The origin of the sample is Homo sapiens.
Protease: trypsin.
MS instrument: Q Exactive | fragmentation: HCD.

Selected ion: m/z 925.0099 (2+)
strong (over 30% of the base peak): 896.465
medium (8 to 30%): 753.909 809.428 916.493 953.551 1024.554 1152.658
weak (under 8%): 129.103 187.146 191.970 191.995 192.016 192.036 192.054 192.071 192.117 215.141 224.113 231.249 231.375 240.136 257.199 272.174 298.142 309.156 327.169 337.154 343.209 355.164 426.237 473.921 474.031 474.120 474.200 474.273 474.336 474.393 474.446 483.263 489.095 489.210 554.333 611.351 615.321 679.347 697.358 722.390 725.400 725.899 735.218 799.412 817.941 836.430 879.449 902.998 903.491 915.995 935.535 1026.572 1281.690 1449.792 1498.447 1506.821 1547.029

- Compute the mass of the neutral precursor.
  Mass (neutral) 1848.005 Da, computed as (m/z − 1.00728) × 2.

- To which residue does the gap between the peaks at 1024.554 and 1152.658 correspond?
  Spacing 128.104 -> lysine (K), residue mass 128.095.

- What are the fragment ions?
  y2 +PR 272.17; y3 +A 343.21; y6 +GSQ 615.32; y8 +PS 799.41; y9 +P 896.47; y10 +K 1024.55; y11 +K 1152.66; y12 +E 1281.69; y14 +PA 1449.79; y14^2 725.40; y16^2 +QG 817.94; b2 +TL 215.14; b7 697.36; b9 +KK 953.55; b15^2 753.91; y16-17^2 809.43; b7-18 679.35; b9-18 935.54; a2 187.15; p-18^2 916.00; p-17^2 916.49; internal KK 257.20; internal PAE 298.14; internal GPAE 355.16; internal PAEK 426.24; internal PAEKK 554.33

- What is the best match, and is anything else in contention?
  1. TLQGPAEKKPPSGSQAPR - very strong, 99%

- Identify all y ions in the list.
  y2, y3, y6, y8, y9, y10, y11, y12, y14 and y16.

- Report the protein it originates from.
  Structure-specific endonuclease subunit SLX4 (SLX4, Q8IY92), residues 102 to 119.

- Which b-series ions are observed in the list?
  b2, b7, b9 and b15.

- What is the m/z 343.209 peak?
  m/z 343.209, ion y3, the last 3 residues (APR), charge 1+.